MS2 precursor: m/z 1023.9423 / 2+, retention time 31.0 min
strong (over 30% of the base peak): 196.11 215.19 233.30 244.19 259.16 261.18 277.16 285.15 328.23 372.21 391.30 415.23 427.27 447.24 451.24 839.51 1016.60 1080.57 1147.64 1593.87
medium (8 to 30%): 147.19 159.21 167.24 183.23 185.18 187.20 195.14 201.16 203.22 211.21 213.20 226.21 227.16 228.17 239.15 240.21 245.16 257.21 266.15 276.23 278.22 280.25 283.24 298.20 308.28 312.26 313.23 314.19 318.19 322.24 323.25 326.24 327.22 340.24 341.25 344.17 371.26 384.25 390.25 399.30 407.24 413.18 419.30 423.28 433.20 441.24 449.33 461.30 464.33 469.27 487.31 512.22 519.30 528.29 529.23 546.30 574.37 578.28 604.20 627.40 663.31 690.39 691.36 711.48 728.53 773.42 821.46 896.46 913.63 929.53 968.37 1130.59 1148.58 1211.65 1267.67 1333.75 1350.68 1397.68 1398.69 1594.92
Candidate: EM(+15.99)LPYWMSSSQYHM(+15.99)PK
Certainty: 99%
Not ruled out: none found
Modified residues: oxidation on M2 and oxidation on M14; Calculated monoisotopic mass: 2045.8685 Da; Share of listed intensity explained: 23%; Backbone bonds with an ion: 11 of 15; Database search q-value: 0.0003; Protein: Hexamerin 70c (Hex70c, A0A8U1C2Y4); Position in protein: 239-254; Species: Apis mellifera; Neutral mass: 2045.870 Da; Order taken from the database: E1-M2, S8-Q11
Labelled peaks:
  147.19 y1
  159.21 imm(W)
  226.21 y2-H2O
  244.19 y2
  259.16 b2-H2O
  277.16 b2
  372.21 b3-H2O
  390.25 b3
  391.30 y3
  469.27 b4-H2O
  487.31 b4
  528.29 y4
  691.36 y5
  1080.57 y9
  1211.65 y10
  1397.68 y11
  1398.69 y11 M+1

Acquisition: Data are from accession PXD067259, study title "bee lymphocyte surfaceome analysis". Taxon: Apis mellifera. Hemolymph hemocytes pelleted, washed with EDTA-DPBS or EDTA-ABC, cell-surface shaving with trypsin 1 h at 37°C, supernatant further digested 16 h, Omix tip cleanup; nano LC (uPAC column) on Orbitrap Exploris 240, 60 min DDA shotgun. Experimental condition: material: hemocytes; extract: cell-surface tryptic shaving peptides. Digestion enzyme: trypsin. Precursors were fragmented using HCD; instrument: Orbitrap Exploris 240. Expect fragment mass errors of up to 0.5 m/z.